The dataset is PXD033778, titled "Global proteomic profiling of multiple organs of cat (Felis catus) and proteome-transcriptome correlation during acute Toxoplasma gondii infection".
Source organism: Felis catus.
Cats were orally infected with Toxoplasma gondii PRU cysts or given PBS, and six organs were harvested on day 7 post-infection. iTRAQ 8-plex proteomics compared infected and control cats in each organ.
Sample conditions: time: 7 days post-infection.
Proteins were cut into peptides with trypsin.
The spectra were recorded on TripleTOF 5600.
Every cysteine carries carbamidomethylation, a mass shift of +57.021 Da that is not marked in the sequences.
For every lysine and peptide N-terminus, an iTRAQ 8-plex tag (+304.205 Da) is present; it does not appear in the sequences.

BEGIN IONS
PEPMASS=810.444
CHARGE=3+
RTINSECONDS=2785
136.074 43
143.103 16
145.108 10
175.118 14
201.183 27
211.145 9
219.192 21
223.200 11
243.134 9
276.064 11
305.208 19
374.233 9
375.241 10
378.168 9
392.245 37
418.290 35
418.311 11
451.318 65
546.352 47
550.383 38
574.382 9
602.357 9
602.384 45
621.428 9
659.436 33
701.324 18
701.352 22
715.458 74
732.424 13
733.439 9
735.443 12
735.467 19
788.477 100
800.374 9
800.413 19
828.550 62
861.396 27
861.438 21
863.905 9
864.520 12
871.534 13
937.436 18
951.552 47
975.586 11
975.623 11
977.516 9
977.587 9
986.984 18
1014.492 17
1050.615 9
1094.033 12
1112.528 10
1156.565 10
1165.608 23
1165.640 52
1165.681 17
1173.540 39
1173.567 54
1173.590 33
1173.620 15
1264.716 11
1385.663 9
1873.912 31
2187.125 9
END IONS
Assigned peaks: 451.318 -> y1 +K; 550.383 -> y2 +V; 621.428 -> y3 +A; 735.467 -> y4 +N; 864.520 -> y5 +E; 977.587 -> y6 +L; 392.245 -> b1 +S; 602.384 -> b3 +PL; 715.458 -> b4 +I; 828.550 -> b5 +I; 975.623 -> b6 +F; 574.382 -> a3
Peptide candidates:
1. SPLIIFSDCDLENAVK (99%)
Modified residues: only the fixed ones
Theoretical neutral mass: 2428.3133 Da
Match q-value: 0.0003
From protein: Aldehyde dehydrogenase domain-containing protein (ALDH9A1, A0ABI7W1L9)
Organism: Felis catus